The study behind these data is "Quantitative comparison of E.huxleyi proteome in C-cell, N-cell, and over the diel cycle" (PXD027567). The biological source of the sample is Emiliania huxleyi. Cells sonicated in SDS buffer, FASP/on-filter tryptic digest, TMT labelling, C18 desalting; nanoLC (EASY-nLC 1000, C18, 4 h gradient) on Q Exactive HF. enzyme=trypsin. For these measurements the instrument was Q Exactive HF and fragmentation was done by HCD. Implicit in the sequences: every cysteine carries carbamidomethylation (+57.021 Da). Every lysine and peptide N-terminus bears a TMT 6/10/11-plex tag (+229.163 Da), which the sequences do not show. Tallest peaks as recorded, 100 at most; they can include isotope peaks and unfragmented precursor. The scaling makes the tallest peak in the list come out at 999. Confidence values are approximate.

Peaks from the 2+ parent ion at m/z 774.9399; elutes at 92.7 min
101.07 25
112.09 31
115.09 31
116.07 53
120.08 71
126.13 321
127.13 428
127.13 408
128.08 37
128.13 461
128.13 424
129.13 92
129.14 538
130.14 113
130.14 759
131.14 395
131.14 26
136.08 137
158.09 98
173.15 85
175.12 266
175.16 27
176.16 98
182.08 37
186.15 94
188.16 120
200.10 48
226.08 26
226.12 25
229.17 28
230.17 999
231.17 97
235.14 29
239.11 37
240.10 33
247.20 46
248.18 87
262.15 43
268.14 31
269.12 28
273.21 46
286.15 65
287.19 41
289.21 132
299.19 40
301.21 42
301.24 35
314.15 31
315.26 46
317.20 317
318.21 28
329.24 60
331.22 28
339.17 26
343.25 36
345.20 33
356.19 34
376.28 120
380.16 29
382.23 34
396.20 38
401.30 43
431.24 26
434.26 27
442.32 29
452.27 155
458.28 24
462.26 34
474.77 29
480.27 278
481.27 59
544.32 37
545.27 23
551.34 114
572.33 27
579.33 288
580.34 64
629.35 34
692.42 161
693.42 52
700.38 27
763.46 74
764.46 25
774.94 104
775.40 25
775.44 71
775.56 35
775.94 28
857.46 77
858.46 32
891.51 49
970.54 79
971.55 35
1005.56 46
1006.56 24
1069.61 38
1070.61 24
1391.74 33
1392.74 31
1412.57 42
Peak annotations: 175.12 [y1 +R], 431.24 [y3 +QQ], 544.32 [y4 +L], 857.46 [y7 +AQN], 970.54 [y8 +L], 1069.61 [y9 +V], 317.20 [b1 +S], 480.27 [b2 +Y], 579.33 [b3 +V], 692.42 [b4 +L], 763.46 [b5 +A], 891.51 [b6 +Q], 1005.56 [b7 +N], 158.09 [y1-NH3], 286.15 [y2-NH3], 462.26 [b2-H2O], 289.21 [a1], 452.27 [a2], 551.34 [a3], 774.94 [prec++], 200.10 [internal AQ], 314.15 [internal AQN], 356.19 [internal QNL], 101.07 [Q immonium], 112.09 [R-NH3 immonium], 136.08 [Y immonium], 230.17 [tag ion], 126.13 [reporter ion], 127.13 [reporter ion], 127.13 [reporter ion], 128.13 [reporter ion], 128.13 [reporter ion], 129.13 [reporter ion], 129.14 [reporter ion], 130.14 [reporter ion], 130.14 [reporter ion], 131.14 [reporter ion], 131.14 [reporter ion], 231.17 [tag ion iso1], 318.21 [b1 iso1], 481.27 [b2 iso1], 580.34 [b3 iso1], 693.42 [b4 iso1], 764.46 [b5 iso1], 775.44 [prec++ iso1], 775.94 [prec++ iso2], 858.46 [y7 iso1], 971.55 [y8 iso1], 1006.56 [b7 iso1], 1070.61 [y9 iso1]
Proposed peptide: SYVLAQNLQQR
Conf.: 99%
Modifications: only the fixed ones
Molecular formula: C65[13C]4H114N19[15N]O20
Precursor error: +1.9 ppm
Share of listed intensity explained: 79%
Backbone bonds with an ion: 9 of 10
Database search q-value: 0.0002
Measured neutral mass: 1547.865 Da